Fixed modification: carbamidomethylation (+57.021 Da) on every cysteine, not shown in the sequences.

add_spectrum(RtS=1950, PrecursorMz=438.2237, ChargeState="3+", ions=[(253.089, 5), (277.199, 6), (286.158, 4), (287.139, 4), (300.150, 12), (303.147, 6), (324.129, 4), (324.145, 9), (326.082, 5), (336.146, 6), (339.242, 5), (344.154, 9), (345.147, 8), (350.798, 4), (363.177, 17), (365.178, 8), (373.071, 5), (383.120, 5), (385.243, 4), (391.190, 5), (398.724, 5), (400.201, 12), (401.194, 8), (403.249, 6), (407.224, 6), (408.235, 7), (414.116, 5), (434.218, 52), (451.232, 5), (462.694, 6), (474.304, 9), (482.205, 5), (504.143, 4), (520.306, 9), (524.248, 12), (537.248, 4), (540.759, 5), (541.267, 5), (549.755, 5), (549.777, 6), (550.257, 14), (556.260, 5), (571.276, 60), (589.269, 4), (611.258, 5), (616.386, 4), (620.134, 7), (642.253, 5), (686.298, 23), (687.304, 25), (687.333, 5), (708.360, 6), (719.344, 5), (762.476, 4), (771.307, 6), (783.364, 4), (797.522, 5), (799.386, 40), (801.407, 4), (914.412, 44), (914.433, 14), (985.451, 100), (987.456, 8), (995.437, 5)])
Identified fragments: y3 +GMR 363.177 | y4 +A 434.218 | y5 +H 571.276 | y6 +D 686.298 | y7 +L 799.386 | y7²⁺ 400.201 | y8 +D 914.412 | y9 +A 985.451 | y10²⁺ +I 549.777 | y7-H2O²⁺ 391.190 | y10-H2O²⁺ 540.759 | int DHA 324.129
Leading candidate: TLIADLDHAGMR (confidence 99%)
Formula: C55H93N17O18S
Calculated mass: 1311.6605 Da
Mass error: -8.6 ppm
Explained intensity: 52%
Cleavages seen: 8 of 11
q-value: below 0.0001
Source protein: GTPase Obg/CgtA (cgtA, B8GYI7)
Residues: 103-114
Neutral mass: 1311.649 Da
Residues whose order the peaks leave open: T1-L2, G10-R12

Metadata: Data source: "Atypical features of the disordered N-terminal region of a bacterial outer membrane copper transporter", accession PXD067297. The sample is from Caulobacter vibrioides NA1000. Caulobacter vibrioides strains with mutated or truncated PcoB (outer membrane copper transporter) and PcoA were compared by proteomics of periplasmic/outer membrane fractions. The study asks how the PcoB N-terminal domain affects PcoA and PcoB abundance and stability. Proteolysis was carried out with trypsin. Measurements were performed with timsTOF Pro as the instrument.